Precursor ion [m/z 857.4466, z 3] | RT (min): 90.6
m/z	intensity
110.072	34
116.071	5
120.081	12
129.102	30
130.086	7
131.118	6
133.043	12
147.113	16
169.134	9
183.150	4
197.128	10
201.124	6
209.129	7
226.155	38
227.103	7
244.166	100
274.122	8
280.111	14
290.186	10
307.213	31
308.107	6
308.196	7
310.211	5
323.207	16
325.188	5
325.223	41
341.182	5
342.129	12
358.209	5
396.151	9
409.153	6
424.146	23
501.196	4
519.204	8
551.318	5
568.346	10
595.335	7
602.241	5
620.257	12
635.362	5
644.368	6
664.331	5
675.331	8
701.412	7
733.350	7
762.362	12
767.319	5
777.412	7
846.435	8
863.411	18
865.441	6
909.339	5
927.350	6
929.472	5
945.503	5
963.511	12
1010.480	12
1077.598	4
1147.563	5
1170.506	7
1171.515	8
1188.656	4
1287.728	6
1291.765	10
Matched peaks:
y1: 147.11
y2: 244.17
y7: 675.33
y8: 762.36
y9: 863.41
y10: 1010.48
y11: 1170.51
b2: 226.16
b3: 325.22
b10++: 551.32
b11: 1188.66
b12: 1287.73
b12++: 644.37
y1-H2O: 129.10
y1-NH3: 130.09
y3-H2O: 341.18
b2-NH3: 209.13
b3-H2O: 307.21
b3-NH3: 308.20
b12-H2O++: 635.36
PV-CO internal: 169.13
PV internal: 197.13
LS internal: 201.12
PE internal: 227.10
IC(+57.02) internal: 274.12
C(+57.02)F-CO internal: 280.11
C(+57.02)F internal: 308.11
PPK internal: 323.21
PED internal: 342.13
C(+57.02)FT internal: 409.15
PPKPED internal: 664.33
imm(F): 120.08
imm(C(cam)): 133.04
y11 iso1: 1171.52
Call: KPVPPKPEDLSVIC(+57.02)FTSGTTGDPK 0.99
Modifications: carbamidomethylation on C14; Formula: C114H184N28O37S; Precursor error: +3.2 ppm; Share of listed intensity explained: 67%; Protein: Long-chain-fatty-acid--CoA ligase 5 (Acsl5, Q8JZR0); Position in protein: 246-269; Taxon: Mus musculus

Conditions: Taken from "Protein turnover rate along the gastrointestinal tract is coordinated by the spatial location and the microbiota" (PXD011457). Derived from Mus musculus. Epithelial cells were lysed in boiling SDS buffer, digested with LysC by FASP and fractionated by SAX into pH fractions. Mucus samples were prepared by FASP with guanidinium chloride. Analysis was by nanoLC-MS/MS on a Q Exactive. Experimental condition: fraction: SAX fraction pH 11. MS/MS fragmentation: HCD.